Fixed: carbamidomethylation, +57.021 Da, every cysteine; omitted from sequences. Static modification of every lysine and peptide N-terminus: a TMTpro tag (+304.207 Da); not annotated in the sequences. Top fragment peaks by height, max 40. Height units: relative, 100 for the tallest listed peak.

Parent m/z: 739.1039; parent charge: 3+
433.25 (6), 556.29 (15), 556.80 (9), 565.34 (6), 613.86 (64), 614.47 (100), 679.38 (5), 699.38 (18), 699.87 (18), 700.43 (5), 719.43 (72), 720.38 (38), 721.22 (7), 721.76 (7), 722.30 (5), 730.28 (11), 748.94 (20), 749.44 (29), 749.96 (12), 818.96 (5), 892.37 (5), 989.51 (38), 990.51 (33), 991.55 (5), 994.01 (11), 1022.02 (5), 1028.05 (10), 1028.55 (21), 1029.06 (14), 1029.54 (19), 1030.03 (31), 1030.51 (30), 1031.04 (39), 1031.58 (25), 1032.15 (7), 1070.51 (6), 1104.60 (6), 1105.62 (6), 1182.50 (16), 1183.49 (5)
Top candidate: QFVKDGGGVPGNK - very strong
PTMs: only the fixed ones; Elemental formula: C81[13C]21H166N20[15N]6O27; Monoisotopic mass: 2214.2942 Da; Mass error: -2.0 ppm; Intensity explained: 39%; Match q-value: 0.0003; Protein match: Dipeptide-binding ABC transporter, periplasmic substrate-binding component (KY5_5211, A0A291QEU3); Location: 370-382; Observed mass: 2214.290 Da; Stretches of unproven order: P10-G11, N12-K13
Fragment annotation:
y2	565.34
y4	719.43
y8	989.51
y9	1104.60
y11(2+)	818.96
y12(2+)	892.37
b1	433.25
b3	679.38
b4(2+)	556.29
b5(2+)	613.86
b8(2+)	699.87
b9(2+)	749.44
y4 M+1	720.38

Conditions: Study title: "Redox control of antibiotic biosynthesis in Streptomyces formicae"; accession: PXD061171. Sample source (organism): Streptomyces formicae. Recorded for this sample: material: whole-cell biomass; medium: SFM agar; time: 5 days growth. The enzyme used for digestion was trypsin. The spectra come from Orbitrap Eclipse, and fragmentation was by CID. Fragment tolerance: 0.5 m/z.